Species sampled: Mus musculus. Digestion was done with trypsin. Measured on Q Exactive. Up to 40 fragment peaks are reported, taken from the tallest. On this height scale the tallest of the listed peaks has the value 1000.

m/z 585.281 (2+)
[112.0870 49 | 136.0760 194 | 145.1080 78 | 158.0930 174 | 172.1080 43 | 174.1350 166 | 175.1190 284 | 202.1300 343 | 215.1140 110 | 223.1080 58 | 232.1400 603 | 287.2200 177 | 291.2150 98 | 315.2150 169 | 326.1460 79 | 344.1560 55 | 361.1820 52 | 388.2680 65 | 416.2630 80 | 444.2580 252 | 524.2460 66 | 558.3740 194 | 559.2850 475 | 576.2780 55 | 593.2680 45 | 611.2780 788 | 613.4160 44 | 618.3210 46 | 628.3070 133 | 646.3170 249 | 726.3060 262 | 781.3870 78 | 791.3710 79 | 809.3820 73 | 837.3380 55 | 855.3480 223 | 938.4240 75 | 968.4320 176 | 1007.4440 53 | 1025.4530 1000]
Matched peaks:
175.1190  y1 +R
232.1400  y2 +G
361.1820  y3 +E
524.2460  y4 +Y
611.2780  y5 +S
726.3060  y6 +D
855.3480  y7 +E
968.4320  y8 +L
202.1300  b1 +(itraq4)-G
315.2150  b2 +L
444.2580  b3 +E
559.2850  b4 +D
646.3170  b5 +S
809.3820  b6 +Y
938.4240  b7 +E
158.0930  y1-NH3
215.1140  y2-NH3
344.1560  y3-NH3
593.2680  y5-H2O
837.3380  y7-H2O
628.3070  b5-H2O
791.3710  b6-H2O
174.1350  a1
287.2200  a2
416.2630  a3
618.3210  a5
781.3870  a6
576.2780  precursor-H2O²⁺
112.0870  immonium R-NH3
136.0760  immonium Y
145.1080  tag ion
Likeliest peptide: (itraq4)-GLEDSYEGR (almost certain, 99%)
Modified residues: an iTRAQ 4-plex tag on the N-terminus
Elemental formula: C46[13C]3H76N13[15N]O19
Theoretical neutral mass: 1168.5482 Da
Bonds covered: 8 of 8
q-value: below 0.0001
Taxon: Mus musculus